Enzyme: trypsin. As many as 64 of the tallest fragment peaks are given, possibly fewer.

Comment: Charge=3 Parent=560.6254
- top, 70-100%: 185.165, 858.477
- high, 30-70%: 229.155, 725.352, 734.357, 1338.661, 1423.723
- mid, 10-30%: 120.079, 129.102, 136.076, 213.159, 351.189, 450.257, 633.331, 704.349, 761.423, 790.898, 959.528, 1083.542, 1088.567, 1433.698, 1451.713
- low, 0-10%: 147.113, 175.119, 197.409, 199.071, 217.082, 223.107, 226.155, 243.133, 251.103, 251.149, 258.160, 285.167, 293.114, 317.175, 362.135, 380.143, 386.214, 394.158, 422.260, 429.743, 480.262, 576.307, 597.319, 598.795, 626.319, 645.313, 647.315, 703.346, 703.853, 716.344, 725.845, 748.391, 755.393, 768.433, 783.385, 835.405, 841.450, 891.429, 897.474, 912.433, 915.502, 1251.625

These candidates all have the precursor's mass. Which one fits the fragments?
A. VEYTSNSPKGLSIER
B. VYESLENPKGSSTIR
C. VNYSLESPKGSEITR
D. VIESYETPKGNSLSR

Choose D, VIESYETPKGNSLSR.

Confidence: confident
Labelled peaks:
858.477 y8
185.165 a2
734.357 y13^2
1338.661 y12
725.352 y13-H2O^2
959.528 y9
213.159 b2
633.331 y6
136.076 Y immonium
761.423 y7
790.898 y14^2
1088.567 y10
293.114 internal-YE
362.135 internal-ESY-H2O
226.155 internal-PK
429.743 y8^2
175.119 y1
480.262 y9^2
223.107 internal-SY-CO
626.319 y11^2
380.143 internal-ESY
725.845 y13-NH3^2
199.071 internal-ES-H2O
251.103 internal-SY
841.450 y8-NH3
394.158 internal-YET
243.133 internal-IE
576.307 y5
217.082 internal-ES
1251.625 y11